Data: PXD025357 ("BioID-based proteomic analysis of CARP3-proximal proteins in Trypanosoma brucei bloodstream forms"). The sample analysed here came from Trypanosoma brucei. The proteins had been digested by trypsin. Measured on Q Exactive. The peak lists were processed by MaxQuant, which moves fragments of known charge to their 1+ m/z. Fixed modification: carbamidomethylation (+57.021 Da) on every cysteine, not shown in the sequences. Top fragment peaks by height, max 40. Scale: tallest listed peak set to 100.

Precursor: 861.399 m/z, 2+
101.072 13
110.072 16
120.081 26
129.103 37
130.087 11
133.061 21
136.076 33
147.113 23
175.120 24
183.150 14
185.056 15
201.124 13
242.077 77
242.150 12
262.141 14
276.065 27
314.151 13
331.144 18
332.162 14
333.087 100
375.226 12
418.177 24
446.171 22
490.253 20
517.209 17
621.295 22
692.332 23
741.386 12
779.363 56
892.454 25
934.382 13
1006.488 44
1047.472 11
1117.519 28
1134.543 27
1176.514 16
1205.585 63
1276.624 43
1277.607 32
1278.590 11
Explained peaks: 101.072 imm Q; 129.103 y1-H2O; 130.087 y1-NH3; 147.113 y1; 201.124 int LS; 242.150 int GLA; 262.141 y2; 276.065 b2; 331.144 int CGL; 333.087 b3; 375.226 y3; 418.177 a4; 446.171 b4; 490.253 y4; 517.209 b5; 621.295 y5; 692.332 y6; 779.363 y7; 892.454 y8; 1006.488 y9; 1117.519 y10-NH3; 1134.543 y10; 1205.585 y11; 1276.624 y12
Hits: {"DCGLAAQNLSAMDLDK": "99%"}
Mods: only the fixed ones | Molecular formula: C69H116N20O27S2 | Calculated mass: 1720.7760 Da | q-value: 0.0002 | Source protein: protein-synthesizing GTPase (Tb11.01.4830, Q382L1) | Location: 23-38 | Order not fixed by the main ion series: D1-C2